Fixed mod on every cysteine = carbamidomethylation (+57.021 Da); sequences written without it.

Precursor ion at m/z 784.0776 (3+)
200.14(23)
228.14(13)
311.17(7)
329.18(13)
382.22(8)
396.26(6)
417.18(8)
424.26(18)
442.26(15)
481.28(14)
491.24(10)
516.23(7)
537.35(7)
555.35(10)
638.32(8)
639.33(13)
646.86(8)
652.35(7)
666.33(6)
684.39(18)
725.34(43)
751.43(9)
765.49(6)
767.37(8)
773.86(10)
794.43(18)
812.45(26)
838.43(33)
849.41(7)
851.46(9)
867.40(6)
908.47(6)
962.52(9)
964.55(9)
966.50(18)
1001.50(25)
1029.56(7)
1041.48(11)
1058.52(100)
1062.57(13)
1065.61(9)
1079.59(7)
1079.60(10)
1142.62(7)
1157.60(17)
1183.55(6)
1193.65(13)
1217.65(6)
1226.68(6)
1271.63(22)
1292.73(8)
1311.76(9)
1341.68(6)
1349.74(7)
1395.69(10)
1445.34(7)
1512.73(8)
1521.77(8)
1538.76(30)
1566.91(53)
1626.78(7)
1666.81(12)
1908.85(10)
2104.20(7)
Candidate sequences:
- NITLLEQPGLNVGYLSFNTEK | 99%
Theoretical neutral mass: 2349.2216 Da
Error: -4.5 ppm
Bond coverage: 15 of 20
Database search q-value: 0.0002
Observed mass: 2349.211 Da
Fragment matches:
y4 491.24
y5 638.32
y6 725.34
y7 838.43
y8 1001.50
y9 1058.52
y10 1157.60
y11 1271.63
y14 1538.76
y15 1666.81
b2 228.14
b3 329.18
b4 442.26
b5 555.35
b6 684.39
b7 812.45
b9 966.50
b10 1079.60
b11 1193.65
b12 1292.73
b13 1349.74
y9-NH3 1041.48
y14-NH3 1521.77
b3-H2O 311.17
b4-H2O 424.26
b5-H2O 537.35
b7-H2O 794.43
b10-NH3 1062.57
a2 200.14
internal PGLNV 481.28

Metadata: The sample originates from Klebsiella pneumoniae subsp. pneumoniae KP5-1. Proteins reduced with DTT, alkylated with iodoacetamide and digested overnight with trypsin at 37°C; analysed by shotgun LC-MS/MS on a TripleTOF 5600. Enzyme used for proteolysis: trypsin. The instrument was TripleTOF 5600.